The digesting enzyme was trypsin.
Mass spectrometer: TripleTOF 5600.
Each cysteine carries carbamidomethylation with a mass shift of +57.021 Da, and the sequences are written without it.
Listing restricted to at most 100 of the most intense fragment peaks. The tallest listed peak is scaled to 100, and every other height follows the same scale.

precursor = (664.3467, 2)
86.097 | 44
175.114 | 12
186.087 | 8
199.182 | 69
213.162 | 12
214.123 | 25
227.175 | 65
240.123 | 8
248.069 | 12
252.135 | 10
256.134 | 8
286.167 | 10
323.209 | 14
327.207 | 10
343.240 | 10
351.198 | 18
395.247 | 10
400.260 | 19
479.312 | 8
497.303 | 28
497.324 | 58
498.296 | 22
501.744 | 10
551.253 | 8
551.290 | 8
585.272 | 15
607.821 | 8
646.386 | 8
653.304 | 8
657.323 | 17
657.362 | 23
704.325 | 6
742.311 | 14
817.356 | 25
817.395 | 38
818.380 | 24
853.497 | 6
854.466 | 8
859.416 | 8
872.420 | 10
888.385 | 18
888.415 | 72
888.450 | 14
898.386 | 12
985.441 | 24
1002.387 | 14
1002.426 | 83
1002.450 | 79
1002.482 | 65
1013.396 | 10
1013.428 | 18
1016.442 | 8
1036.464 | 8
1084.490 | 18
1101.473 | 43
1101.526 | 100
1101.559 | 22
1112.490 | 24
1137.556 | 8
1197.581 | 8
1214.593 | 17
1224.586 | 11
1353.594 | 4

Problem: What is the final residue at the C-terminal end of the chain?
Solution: That is lysine (K).

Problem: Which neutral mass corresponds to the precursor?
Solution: (m/z − 1.00728) × 2 = 1326.679 Da.

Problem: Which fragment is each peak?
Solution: imm L/I 86.097, NA internal 186.087, a2 199.182, b2 227.175, PGP internal 252.135, y3 343.240, y4 400.260, y5 497.303, y10²⁺ 551.253, y7 817.356, y8 888.415, b9 985.441, y9 1002.450, y10-NH3 1084.490, y10 1101.526, y11-NH3 1197.581, y11 1214.593

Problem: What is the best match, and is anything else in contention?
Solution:
1. ILVNACCPGPVK (high)

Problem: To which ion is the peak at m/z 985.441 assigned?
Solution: The ion b9 accounts for m/z 985.441: the first 9 residues (ILVNACCPG), charge 1+.

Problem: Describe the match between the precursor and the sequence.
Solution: Referenced to the computed m/z of 664.3467, the error is 0.0 ppm.